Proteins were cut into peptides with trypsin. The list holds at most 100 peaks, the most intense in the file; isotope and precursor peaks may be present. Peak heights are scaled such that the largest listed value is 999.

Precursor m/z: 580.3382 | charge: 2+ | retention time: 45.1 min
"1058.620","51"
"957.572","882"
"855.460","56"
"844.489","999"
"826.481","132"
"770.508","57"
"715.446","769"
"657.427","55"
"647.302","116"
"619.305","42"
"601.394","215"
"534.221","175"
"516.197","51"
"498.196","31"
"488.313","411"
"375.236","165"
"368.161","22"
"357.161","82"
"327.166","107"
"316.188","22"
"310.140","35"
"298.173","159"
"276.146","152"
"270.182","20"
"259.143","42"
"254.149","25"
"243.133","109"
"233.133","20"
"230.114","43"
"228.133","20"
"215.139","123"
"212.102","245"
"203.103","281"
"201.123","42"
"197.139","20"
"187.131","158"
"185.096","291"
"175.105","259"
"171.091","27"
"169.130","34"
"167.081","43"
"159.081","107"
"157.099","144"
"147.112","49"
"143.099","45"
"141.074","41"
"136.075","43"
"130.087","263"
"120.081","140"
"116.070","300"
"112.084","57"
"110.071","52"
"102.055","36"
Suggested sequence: TTLENLLVTR [99%]
Modifications: none; Formula: C50H90N14O17; Calculated monoisotopic mass: 1158.6608 Da; Bonds covered: 5 of 9; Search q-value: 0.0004; Precursor neutral mass: 1158.662 Da
Assigned peaks: 844.489 is y7, 957.572 is y8, 715.446 is y6, 203.103 is b2, 175.105 is a2, 375.236 is y3, 298.173 is b3-H2O, 826.481 is y7-H2O, 215.139 is TL internal, 243.133 is LE internal, 1058.620 is y9, 201.123 is VT internal, 259.143 is y2-NH3, 102.055 is E immonium, 316.188 is b3, 228.133 is NL internal